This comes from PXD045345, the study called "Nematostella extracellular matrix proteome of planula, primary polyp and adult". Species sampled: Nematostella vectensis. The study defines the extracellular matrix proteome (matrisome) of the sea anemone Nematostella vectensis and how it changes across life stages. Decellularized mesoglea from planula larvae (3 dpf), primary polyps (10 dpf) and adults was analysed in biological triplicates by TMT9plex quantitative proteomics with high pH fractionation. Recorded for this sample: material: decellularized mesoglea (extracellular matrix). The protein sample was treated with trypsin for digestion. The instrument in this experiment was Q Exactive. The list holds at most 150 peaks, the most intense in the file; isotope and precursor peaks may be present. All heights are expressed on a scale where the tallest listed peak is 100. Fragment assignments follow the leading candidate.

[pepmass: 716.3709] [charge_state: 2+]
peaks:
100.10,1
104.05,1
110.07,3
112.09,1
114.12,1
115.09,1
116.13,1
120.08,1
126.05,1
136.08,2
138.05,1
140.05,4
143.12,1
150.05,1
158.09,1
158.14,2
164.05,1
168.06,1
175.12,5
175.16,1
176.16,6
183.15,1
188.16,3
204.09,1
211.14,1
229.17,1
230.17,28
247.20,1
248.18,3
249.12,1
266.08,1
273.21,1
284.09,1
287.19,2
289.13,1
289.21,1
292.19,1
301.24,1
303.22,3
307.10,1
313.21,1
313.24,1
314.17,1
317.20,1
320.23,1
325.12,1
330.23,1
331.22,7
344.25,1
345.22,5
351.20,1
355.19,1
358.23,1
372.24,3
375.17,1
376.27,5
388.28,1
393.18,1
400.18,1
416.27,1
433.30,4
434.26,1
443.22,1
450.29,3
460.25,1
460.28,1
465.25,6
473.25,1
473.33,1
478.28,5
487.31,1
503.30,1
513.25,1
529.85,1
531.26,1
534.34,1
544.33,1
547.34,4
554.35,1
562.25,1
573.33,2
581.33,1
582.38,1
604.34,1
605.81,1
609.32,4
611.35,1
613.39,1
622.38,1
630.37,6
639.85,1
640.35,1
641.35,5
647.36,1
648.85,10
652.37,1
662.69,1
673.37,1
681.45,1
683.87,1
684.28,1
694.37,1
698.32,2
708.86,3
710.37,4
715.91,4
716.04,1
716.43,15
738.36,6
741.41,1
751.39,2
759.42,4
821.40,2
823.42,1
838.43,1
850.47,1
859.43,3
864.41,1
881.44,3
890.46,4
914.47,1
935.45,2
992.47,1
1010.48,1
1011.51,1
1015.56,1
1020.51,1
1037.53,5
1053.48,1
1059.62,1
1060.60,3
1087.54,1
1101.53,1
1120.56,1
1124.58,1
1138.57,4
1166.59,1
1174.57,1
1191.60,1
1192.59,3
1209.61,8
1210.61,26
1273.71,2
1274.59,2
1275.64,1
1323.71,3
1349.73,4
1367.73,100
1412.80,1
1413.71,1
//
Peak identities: cleaved tag at 230.17, b1+ at 331.22, b4+ at 738.36, y4-CH4SO+ at 630.37, y7-CH4SO+ at 1037.53, b2+ at 478.28, y1+ at 376.27, y5-CH4SO+ at 759.42, y2+ at 433.30, y3+ at 547.34, a4+ at 710.37, b3+ at 609.32, y6-CH4SO+ at 890.46, a2+ at 450.29, a1+ at 303.22, b5-CH4SO+ at 821.40, b6-CH4SO+ at 935.45, a3+ at 581.33, b7-CH4SO+ at 992.47, y5+ at 823.42, imm F at 120.08, b2-H2O+ at 460.28, y7+ at 1101.53, imm M at 104.05, y2-NH3+ at 416.27
Assignment: (tmt)-TFMEM(ox)NGK(tmt)
Estimated confidence: 90%
Bond coverage: 7 of 7
Species: Nematostella vectensis
Measured neutral mass: 1430.727 Da
Order not shown by the fragments: none